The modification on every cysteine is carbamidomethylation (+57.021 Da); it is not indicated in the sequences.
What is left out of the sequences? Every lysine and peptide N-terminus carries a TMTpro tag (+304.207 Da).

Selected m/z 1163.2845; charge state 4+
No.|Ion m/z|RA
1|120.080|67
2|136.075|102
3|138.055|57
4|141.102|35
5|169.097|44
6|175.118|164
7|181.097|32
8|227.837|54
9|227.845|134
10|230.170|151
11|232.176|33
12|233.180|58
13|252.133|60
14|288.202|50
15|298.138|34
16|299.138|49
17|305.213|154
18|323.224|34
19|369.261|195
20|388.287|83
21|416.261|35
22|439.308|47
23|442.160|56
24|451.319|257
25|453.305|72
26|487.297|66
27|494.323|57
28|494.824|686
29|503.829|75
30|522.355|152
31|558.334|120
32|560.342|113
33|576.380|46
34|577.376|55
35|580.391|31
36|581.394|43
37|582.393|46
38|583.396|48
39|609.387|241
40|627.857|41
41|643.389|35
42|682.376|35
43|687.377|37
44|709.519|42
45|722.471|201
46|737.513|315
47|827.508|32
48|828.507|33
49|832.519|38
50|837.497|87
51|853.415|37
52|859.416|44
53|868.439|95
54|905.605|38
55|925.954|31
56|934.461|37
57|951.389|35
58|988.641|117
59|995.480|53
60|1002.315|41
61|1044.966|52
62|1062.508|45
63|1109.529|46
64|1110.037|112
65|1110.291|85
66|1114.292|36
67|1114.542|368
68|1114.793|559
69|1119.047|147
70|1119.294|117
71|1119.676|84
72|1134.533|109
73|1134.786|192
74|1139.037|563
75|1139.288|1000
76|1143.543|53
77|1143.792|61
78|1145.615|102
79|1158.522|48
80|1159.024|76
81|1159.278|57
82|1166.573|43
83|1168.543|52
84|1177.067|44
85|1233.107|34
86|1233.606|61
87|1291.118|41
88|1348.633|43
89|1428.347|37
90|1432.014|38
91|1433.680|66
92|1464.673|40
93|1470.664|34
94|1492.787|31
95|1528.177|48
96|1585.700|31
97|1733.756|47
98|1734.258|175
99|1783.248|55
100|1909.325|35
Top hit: KPAT(ph)PAEDDEDDDIDLFGS(ph)DNEEEDKEAAQLR
Confidence in the match: 99%
Elemental formula: C171[13C]21H302N42[15N]6O80P2 | Mass error: +1.0 ppm | Share of listed intensity explained: 35% | Bond coverage: 15 of 31 | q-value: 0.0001 | Taxon: Homo sapiens | Residues the ladder does not order: P2-A3, T4-A6, E7-D15, L16-S19, N21-E22, E24-D25
Assigned peaks:
| m/z | ion |
|---|---|
| 175.118 | y1 |
| 288.202 | y2 |
| 416.261 | y3 |
| 487.297 | y4 |
| 558.334 | y5 |
| 687.377 | y6 |
| 1119.676 | y7 |
| 560.342 | y7++ |
| 682.376 | y9++ |
| 1492.787 | y10 |
| 868.439 | y12++ |
| 925.954 | y13++ |
| 737.513 | b1 |
| 369.261 | b1++ |
| 905.605 | b3 |
| 453.305 | b3++ |
| 627.857 | b6++ |
| 1158.522 | b15++ |
| 1062.508 | y16-H3PO4++ |
| 1119.047 | y17-H3PO4++ |
| 1233.107 | y19-H3PO4++ |
| 1733.756 | y28-H3PO4++ |
| 988.641 | b4-H3PO4 |
| 494.824 | b4-H3PO4++ |
| 643.389 | b7-H3PO4++ |
| 995.480 | b13-H3PO4++ |
| 1109.529 | b15-H3PO4++ |
| 709.519 | a1 |
| 1159.024 | precursor-NH3++++ |
| 298.138 | int(PAE) |
| 120.080 | imm(F) |
| 305.213 | cleaved tag |
| 1110.037 | b15-H3PO4++ 13C |
| 1159.278 | precursor-NH3++++ 13C |
| 1233.606 | y19-H3PO4++ 13C |
| 1734.258 | y28-H3PO4++ 13C |

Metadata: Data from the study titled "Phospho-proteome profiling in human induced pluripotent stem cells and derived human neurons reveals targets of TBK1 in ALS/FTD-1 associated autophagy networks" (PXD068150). Taxonomy: Homo sapiens. Sample conditions: method: TMTpro 18-plex, Orbitrap HCD MS2. The peptides come from proteins digested with trypsin. Fragmentation: HCD.